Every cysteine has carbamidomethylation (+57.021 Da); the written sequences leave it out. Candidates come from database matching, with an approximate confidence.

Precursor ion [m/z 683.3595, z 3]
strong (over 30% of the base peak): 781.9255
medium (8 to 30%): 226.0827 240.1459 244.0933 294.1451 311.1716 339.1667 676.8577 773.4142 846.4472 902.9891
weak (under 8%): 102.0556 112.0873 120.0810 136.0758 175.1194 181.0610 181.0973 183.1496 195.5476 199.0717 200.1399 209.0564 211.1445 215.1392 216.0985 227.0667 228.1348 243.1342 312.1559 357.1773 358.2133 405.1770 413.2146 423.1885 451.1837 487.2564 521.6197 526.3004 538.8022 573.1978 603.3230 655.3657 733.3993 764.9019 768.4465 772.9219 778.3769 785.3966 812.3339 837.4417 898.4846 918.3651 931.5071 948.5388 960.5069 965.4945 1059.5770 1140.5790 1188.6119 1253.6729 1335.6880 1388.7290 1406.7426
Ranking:
* QN(deam)LEPLFEQYINNLRR (55%)
* Q(deam)NLEPLFEQYINNLRR (45%)
Same sequence; the site is what is uncertain.
Precursor neutral mass: 2047.057 Da
Ion assignments (first sequence): {"781.9255": "y12^2", "846.4472": "y13^2", "676.8577": "y10^2", "244.0933": "b2", "902.9891": "y14^2", "773.4142": "y12-NH3^2", "226.0827": "b2-H2O", "339.1667": "b3-H2O", "837.4417": "y13-H2O^2", "733.3993": "y11^2", "175.1194": "y1", "183.1496": "PL-CO internal", "603.3230": "y9^2", "538.8022": "y8^2", "211.1445": "PL internal", "357.1773": "b3", "102.0556": "immonium E", "243.1342": "LE internal", "1335.6880": "y10-NH3", "1188.6119": "y9-NH3", "655.3657": "y5-NH3", "1059.5770": "y8-NH3", "931.5071": "y7-NH3", "487.2564": "EPLF internal", "215.1392": "LE-CO internal", "120.0810": "immonium F", "136.0758": "immonium Y", "768.4465": "y6-NH3", "216.0985": "a2", "358.2133": "PLF internal", "227.0667": "b2-NH3", "228.1348": "IN internal", "405.1770": "FEQ internal", "772.9219": "y12-H2O^2", "112.0873": "immonium R-NH3", "960.5069": "y15^2", "778.3769": "PLFEQY internal", "200.1399": "IN-CO internal", "948.5388": "y7"}

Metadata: Organism(s): Homo sapiens. The study compares the metaproteome (human and bacterial proteins) of chewing-stimulated saliva from patients with periodontitis, patients with dental caries and orally healthy individuals, with 10 subjects per group. Each saliva sample was analysed once by shotgun proteomics. Conditions of this sample: material: stimulated saliva; extract: LysC and trypsin digest; method: nano-LC C18 reversed phase, Q Exactive HF, top12 DDA HCD. Enzymatic digestion was performed using trypsin. Frag. method: HCD.